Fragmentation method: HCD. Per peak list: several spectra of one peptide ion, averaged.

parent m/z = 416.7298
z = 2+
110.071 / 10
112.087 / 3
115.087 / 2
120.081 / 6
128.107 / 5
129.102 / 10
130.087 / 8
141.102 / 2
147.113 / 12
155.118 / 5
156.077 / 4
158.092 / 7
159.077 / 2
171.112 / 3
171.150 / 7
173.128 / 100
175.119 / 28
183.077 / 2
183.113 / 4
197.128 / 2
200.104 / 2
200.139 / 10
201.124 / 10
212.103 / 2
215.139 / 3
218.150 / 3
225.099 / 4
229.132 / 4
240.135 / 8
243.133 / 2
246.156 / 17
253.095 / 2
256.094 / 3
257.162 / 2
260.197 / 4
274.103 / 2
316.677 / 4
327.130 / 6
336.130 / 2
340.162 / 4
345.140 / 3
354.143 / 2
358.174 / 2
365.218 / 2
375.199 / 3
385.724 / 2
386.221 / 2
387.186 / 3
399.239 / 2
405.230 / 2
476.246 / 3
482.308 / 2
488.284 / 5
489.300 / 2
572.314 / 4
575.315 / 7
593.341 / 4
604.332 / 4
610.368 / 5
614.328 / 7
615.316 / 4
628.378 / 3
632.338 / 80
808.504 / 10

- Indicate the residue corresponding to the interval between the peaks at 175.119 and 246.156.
  Delta = 71.037; match: alanine (A) (residue mass 71.037).

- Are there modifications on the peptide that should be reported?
  Negative.

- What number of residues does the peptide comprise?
  8 residues long.

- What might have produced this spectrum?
  SIGSLEAR
Est. probability: 99%

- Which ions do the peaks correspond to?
  * 175.119 = y1
* 246.156 = y2
* 375.199 = y3
* 488.284 = y4
* 575.315 = y5
* 632.338 = y6
* 201.124 = b2
* 158.092 = y1-NH3
* 229.132 = y2-NH3
* 358.174 = y3-NH3
* 614.328 = y6-H2O
* 615.316 = y6-NH3
* 183.113 = b2-H2O
* 240.135 = b3-H2O
* 173.128 = a2
* 171.112 = internal IG
* 215.139 = internal LE-CO
* 243.133 = internal LE
* 387.186 = internal GSLE
* 112.087 = Imm-R-NH3

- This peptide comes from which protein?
  Histidine--tRNA ligase (hisS, P60906), residues 167 to 174.